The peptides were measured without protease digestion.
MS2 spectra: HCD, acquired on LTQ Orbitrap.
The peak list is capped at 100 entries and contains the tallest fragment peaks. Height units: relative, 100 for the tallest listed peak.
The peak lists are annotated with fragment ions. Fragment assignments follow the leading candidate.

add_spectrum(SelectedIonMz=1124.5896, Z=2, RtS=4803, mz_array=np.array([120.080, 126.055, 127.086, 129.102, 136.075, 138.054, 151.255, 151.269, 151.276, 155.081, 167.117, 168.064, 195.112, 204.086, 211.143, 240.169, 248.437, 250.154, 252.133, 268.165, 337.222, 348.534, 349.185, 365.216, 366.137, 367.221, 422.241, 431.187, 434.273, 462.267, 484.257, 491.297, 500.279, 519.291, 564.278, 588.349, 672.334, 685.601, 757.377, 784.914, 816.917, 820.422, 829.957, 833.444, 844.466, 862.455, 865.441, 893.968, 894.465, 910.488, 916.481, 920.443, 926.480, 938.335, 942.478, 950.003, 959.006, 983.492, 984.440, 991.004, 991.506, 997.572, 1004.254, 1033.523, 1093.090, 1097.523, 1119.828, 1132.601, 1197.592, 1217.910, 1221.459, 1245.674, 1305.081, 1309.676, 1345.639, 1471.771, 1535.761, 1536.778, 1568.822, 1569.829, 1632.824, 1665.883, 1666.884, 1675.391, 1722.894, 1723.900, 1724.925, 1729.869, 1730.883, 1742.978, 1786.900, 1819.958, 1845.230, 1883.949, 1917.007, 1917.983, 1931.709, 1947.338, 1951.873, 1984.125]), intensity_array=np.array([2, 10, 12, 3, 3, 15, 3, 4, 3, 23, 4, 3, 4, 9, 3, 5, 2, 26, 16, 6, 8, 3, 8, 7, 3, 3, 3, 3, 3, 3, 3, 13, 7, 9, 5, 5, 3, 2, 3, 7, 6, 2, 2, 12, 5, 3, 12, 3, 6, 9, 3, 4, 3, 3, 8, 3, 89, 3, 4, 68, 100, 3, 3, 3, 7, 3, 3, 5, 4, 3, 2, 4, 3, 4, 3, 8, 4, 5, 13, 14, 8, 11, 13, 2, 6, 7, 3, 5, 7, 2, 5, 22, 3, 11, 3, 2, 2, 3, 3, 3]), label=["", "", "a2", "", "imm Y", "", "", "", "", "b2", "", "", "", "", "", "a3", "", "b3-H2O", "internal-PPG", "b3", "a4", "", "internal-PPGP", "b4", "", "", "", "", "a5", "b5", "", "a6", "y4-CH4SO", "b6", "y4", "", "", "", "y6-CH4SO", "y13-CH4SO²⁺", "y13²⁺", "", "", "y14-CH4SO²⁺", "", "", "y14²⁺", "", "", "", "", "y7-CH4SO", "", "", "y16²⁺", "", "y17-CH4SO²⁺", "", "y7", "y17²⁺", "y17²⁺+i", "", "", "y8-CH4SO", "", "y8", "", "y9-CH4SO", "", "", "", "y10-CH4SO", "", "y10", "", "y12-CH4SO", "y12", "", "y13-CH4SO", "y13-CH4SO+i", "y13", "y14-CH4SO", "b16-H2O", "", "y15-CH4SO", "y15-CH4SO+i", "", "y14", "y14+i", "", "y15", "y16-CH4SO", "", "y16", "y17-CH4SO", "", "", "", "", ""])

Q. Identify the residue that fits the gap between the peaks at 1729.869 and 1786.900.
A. A difference of 57.031 is observed; it matches glycine (G), residue mass 57.021.

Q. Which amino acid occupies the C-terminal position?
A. E (glutamate).

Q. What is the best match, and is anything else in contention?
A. GPLPPGPPPEIVIYQELRM[Oxidation]E - 0.99